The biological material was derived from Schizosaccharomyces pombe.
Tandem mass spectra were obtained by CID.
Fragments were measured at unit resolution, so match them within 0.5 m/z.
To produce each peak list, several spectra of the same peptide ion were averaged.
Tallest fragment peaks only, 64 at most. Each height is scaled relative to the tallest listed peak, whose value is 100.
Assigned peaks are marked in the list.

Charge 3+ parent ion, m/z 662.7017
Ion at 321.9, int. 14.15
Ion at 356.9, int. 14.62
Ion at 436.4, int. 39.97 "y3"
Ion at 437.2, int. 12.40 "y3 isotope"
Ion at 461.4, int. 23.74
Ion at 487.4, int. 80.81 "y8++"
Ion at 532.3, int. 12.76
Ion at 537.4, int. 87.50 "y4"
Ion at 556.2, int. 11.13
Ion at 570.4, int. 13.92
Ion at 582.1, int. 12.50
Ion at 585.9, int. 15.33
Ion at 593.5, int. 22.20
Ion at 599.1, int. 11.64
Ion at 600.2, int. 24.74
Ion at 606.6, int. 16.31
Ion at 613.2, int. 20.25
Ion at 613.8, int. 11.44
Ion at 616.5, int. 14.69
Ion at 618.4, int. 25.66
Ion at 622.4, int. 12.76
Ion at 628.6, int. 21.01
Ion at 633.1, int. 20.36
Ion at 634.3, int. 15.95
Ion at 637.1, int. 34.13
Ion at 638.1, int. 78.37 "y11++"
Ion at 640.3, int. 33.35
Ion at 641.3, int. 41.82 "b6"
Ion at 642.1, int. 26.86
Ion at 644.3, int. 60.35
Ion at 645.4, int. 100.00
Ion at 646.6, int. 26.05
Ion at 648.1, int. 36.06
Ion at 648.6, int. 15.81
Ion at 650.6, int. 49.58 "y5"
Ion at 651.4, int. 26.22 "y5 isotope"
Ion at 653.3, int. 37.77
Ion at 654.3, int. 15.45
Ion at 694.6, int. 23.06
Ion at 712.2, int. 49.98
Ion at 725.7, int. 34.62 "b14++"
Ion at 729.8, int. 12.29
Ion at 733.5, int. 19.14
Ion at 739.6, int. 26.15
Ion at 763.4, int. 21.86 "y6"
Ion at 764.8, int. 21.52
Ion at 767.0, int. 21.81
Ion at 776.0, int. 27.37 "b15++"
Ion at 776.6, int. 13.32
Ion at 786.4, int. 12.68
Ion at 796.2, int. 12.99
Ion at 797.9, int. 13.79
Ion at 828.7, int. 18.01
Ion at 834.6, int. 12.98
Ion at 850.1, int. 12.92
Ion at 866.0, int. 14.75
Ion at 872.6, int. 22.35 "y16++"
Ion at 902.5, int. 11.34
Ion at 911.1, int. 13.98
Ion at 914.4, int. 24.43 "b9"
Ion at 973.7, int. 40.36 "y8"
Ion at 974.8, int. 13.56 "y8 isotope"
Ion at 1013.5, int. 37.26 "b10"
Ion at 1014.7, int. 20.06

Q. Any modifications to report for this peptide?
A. Modifications to report: none.

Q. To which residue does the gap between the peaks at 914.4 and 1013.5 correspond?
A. The step is 99.1; valine (V) has residue mass 99.1 and matches it.

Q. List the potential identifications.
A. IEDAVLASDVPILLTNFR [confident]

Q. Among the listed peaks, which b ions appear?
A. b6, b9, b10, b14 and b15.

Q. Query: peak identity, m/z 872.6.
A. The identity of the m/z 872.6 peak is y16++: the last 16 residues (DAVLASDVPILLTNFR), charge 2+.